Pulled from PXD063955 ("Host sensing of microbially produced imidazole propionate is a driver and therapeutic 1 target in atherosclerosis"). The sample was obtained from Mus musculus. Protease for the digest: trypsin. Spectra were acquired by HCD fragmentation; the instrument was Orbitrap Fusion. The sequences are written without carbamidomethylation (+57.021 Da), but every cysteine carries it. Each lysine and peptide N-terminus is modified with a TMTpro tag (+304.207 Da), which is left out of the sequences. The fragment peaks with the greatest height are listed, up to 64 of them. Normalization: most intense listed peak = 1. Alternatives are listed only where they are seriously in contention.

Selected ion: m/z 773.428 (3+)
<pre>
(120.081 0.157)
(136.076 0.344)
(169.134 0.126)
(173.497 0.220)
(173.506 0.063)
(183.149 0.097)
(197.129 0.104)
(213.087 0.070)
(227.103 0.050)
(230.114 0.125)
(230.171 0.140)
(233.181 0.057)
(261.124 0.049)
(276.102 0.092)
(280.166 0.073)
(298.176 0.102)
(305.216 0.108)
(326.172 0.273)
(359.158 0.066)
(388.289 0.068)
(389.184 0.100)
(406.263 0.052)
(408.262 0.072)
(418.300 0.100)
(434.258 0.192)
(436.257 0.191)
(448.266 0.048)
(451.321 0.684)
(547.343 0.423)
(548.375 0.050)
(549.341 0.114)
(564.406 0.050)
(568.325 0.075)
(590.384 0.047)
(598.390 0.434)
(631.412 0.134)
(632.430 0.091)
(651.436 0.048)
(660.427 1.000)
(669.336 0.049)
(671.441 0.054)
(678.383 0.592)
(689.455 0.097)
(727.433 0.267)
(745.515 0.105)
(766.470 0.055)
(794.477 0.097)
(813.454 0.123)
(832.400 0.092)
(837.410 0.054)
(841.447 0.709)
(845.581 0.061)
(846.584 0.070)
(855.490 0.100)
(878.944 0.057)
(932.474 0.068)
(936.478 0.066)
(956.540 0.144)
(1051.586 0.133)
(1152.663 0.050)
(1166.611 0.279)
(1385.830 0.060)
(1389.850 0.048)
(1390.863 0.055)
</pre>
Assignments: {"immonium F": 120.08, "immonium Y": 136.08, "int PV-CO": 169.13, "int PV": 197.13, "int DP": 213.09, "int TQ": 230.11, "int YP": 261.12, "int PVT-H2O": 280.17, "int PVT": 298.18, "tag ion": 305.22, "int PID": 326.17, "int TQE": 359.16, "a1": 408.26, "b1": 436.26, "y1": 451.32, "b2": 549.34, "y7-NH3^2": 568.33, "y2": 598.39, "b3": 678.38, "y3": 727.43, "a4": 813.45, "b4": 841.45, "y4": 855.49, "y5": 956.54, "b6": 1051.59, "y7": 1152.66, "b7": 1166.61}
Ranked matches: {"MIEYPIDPVTQEFK": "99%"}
Molecular formula: C95[13C]14H170N18[15N]4O30S; Matched intensity: 57%; Source protein: Lymphocyte-specific helicase (Hells, Q60848); Protein positions: 559-572; Taxon: Mus musculus; Precursor neutral mass: 2317.262 Da